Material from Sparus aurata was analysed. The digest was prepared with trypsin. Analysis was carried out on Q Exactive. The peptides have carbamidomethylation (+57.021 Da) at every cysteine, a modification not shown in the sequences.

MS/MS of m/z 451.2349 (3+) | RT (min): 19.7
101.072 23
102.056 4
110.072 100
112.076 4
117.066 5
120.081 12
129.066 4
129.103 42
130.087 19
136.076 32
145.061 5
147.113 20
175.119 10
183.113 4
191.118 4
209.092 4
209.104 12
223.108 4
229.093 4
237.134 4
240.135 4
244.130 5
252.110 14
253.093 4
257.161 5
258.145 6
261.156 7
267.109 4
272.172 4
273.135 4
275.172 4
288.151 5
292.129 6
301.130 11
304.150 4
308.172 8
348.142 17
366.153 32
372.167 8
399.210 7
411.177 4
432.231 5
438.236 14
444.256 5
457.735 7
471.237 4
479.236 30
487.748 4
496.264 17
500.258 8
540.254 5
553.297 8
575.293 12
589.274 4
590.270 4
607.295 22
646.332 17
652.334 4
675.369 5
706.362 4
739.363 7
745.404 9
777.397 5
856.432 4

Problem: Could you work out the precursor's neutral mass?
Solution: Mass (neutral) 1350.683 Da, computed as (m/z − 1.00728) × 3.

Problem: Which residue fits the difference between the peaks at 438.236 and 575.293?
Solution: The gap equals 137.057 and corresponds to histidine (H), which has a residue mass of 137.059.

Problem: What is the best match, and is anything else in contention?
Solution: HNNLQVAHYQK, probability 0.99

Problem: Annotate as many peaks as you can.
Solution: y1 at 147.113 | y2 at 275.172 | y3 at 438.236 | y4 at 575.293 | y4 2+ at 288.151 | y5 at 646.332 | y6 at 745.404 | b2 at 252.110 | b3 at 366.153 | b4 at 479.236 | b5 at 607.295 | b5 2+ at 304.150 | b6 at 706.362 | b7 at 777.397 | b8 2+ at 457.735 | y1-H2O at 129.103 | y1-NH3 at 130.087 | y2-H2O at 257.161 | y2-NH3 at 258.145 | y7-NH3 at 856.432 | b3-H2O at 348.142 | b5-NH3 at 590.270 | int AH at 209.104 | int NN at 229.093 | int HY-CO at 273.135 | int YQ at 292.129 | int HY at 301.130 | int VAH at 308.172 | int AHY at 372.167 | int VAHY at 471.237 | imm. Q at 101.072 | imm. H at 110.072 | imm. Y at 136.076

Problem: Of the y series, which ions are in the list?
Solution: y1, y2, y3, y4, y5 and y6.

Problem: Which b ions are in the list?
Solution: b2, b3, b4, b5, b6, b7 and b8.